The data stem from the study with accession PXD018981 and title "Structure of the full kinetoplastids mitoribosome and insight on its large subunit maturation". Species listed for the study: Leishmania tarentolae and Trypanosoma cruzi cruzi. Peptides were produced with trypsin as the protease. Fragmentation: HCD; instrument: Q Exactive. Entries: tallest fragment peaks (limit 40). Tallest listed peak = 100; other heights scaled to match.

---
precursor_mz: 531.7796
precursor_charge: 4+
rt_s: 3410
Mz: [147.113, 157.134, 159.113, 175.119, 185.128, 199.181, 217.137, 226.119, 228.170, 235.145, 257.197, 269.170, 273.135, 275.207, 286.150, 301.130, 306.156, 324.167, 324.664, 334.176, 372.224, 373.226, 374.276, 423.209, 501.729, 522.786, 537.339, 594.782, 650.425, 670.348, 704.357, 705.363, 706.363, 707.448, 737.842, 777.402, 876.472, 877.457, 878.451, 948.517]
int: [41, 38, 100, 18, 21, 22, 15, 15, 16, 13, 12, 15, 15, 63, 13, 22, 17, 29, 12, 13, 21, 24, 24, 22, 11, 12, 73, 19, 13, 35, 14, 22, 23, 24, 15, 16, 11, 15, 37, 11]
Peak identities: 147.113 [y1 +K], 275.207 [y2 +K], 374.276 [y3 +V], 537.339 [y4 +Y], 269.170 [y4 2+], 650.425 [y5 +I], 707.448 [y6 +G], 324.167 [b3 +SVH], 594.782 [b10 2+], 737.842 [b13 2+ +QTG], 257.197 [y2-H2O], 306.156 [b3-H2O], 159.113 [a2], 157.134 [internal LA-CO], 185.128 [internal LA], 228.170 [internal VK], 273.135 [internal HY-CO], 301.130 [internal HY], 334.176 [internal GIY]
Sequences that fit:
1. SVHYLAHQHDQTGIYVKK [90%]
PTMs: none
Chemical formula: C96H146N28O27
Monoisotopic mass: 2123.0912 Da
Mass error: -0.9 ppm
Taxon: Leishmania tarentolae
Stretches of unproven order: S1-H3, Y4-D10, Q11-T12